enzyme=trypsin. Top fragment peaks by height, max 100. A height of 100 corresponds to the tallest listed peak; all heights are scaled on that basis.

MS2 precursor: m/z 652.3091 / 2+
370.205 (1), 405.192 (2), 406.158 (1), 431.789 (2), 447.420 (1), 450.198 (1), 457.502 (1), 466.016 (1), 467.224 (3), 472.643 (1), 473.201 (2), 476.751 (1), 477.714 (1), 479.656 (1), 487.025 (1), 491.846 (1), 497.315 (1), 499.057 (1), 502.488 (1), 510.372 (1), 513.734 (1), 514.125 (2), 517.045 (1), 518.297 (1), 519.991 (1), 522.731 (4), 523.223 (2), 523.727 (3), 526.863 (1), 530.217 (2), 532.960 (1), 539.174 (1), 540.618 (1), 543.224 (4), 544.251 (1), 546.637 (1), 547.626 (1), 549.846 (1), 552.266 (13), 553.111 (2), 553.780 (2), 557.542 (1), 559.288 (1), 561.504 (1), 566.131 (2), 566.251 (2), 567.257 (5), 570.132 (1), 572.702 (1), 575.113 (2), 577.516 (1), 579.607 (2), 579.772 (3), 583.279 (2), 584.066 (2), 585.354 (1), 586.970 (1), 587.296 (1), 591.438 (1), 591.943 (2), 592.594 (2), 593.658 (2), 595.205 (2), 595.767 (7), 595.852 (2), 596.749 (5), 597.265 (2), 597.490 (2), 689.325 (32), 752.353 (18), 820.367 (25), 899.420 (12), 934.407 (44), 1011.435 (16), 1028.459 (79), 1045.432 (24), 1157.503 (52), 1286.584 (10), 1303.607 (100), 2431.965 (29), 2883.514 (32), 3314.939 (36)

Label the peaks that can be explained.
y(3) = 405.19, y(4) = 552.27, y(5) = 689.33, y(6) = 820.37, y(7) = 934.41, y(9)^2 = 567.26, y(10)^2 = 595.77, b(4) = 370.21, b(7) = 752.35, b(8) = 899.42, b(9) = 1028.46, b(10) = 1157.50, y(8)-NH3 = 1045.43, y(8)-H2O^2 = 522.73, y(8)-NH3^2 = 523.22, b(5)-NH3 = 467.22, b(9)-NH3 = 1011.44, prec = 1303.61, FEE internal = 406.16, NMHF internal = 530.22, y(8)-NH3^2 isotope = 523.73

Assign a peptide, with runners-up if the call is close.
IGAQNMHFEEK
How sure: 0.99
Alternative assignments: none found

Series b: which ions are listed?
b4, b7, b8, b9 and b10.